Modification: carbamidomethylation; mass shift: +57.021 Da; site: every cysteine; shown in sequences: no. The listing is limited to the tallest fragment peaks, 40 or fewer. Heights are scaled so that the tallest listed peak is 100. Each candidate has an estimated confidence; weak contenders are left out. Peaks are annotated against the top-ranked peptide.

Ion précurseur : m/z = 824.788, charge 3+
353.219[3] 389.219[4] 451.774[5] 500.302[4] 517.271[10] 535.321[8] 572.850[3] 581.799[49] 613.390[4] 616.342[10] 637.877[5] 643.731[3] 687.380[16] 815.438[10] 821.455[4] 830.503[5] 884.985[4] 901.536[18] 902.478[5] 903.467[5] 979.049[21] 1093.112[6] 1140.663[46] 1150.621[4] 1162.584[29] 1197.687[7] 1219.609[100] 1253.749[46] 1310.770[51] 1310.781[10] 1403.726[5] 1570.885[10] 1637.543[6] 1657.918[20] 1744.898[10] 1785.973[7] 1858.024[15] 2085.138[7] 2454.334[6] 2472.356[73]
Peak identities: 389.219 y3, 517.271 y4, 616.342 y5, 687.380 y6, 815.438 y7, 902.478 y8, 1162.584 y10, 581.799 y10++, 1219.609 y11, 1403.726 y13, 830.503 b7, 901.536 b8, 535.321 b10++, 1140.663 b11, 1253.749 b12, 1310.770 b13, 1570.885 b15, 1657.918 b16, 1785.973 b17, 884.985 b17-NH3++, 2472.356 precursor, 353.219 int(PAAI)
Plausible peptides:
- KVISTTK[Lactyl]APAAIGPYSQAVQVDR (0.55)
- K[Lactyl]VISTTKAPAAIGPYSQAVQVDR (0.30)
Localization is not certain.
From protein: 2-iminobutanoate/2-iminopropanoate deaminase (Rida, P52760)
Residues: 7-29
Measured neutral mass: 2471.342 Da

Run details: Biological source: Mus musculus. Recorded for this sample: material: kidney. Cleavage enzyme: trypsin. Mass spectrometer: timsTOF Pro. Fragment peaks have been charge-reduced to 1+ wherever their charge could be determined.